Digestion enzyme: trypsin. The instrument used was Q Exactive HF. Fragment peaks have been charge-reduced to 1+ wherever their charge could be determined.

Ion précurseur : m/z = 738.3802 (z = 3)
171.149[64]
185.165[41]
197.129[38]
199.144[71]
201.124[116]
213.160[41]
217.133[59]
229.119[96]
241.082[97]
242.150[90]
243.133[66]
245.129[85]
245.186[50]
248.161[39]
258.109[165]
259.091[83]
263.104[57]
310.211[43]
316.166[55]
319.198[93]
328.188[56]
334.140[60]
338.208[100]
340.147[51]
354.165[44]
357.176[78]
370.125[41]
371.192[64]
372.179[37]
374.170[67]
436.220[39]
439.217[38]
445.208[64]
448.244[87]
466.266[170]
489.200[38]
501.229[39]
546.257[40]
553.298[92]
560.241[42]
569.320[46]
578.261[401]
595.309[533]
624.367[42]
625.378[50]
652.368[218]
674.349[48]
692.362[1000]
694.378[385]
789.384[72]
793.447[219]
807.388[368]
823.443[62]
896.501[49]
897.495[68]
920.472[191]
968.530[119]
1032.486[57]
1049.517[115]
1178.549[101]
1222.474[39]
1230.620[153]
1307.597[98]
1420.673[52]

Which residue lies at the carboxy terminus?
Lysine (K).

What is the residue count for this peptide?
Residue count: 19.

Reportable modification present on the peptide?
Yes, it bears cyclisation to pyroglutamate on the N-terminus.

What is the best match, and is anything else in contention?
1) (pyro)-QLLQEVVIEEELDPFEATK: confident, 99%

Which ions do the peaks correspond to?
y2 = 248.161 | y3 = 319.198 | y4 = 448.244 | y6 = 692.362 | y7 = 807.388 | y8 = 920.472 | y9 = 1049.517 | y10 = 1178.549 | y11 = 1307.597 | y12 = 1420.673 | b3 = 338.208 | b4 = 466.266 | b5 = 595.309 | b6 = 694.378 | b7 = 793.447 | y6-H2O = 674.349 | y7-H2O = 789.384 | y9-NH3 = 1032.486 | a2 = 197.129 | a3 = 310.211 | internal VV-CO = 171.149 | internal VI-CO = 185.165 | internal VV = 199.144 | internal EV-CO = 201.124 | internal VI = 213.160 | internal PF-CO = 217.133 | internal EV = 229.119 | internal EE-H2O = 241.082 | internal LQ = 242.150 | internal IE = 243.133 | internal PF = 245.129 | internal QE = 258.109 | internal EE = 259.091 | internal EVV = 328.188 | internal IEE-H2O = 354.165 | internal QEV = 357.176 | internal LQE = 371.192 | internal IEE = 372.179 | internal PFE = 374.170 | internal PFEA = 445.208 | internal DPFE = 489.200 | internal PFEAT = 546.257

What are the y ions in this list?
y2, y3, y4, y6, y7, y8, y9, y10, y11 and y12.

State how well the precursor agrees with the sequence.
With a calculated m/z of 738.3790, the error comes to +1.7 ppm.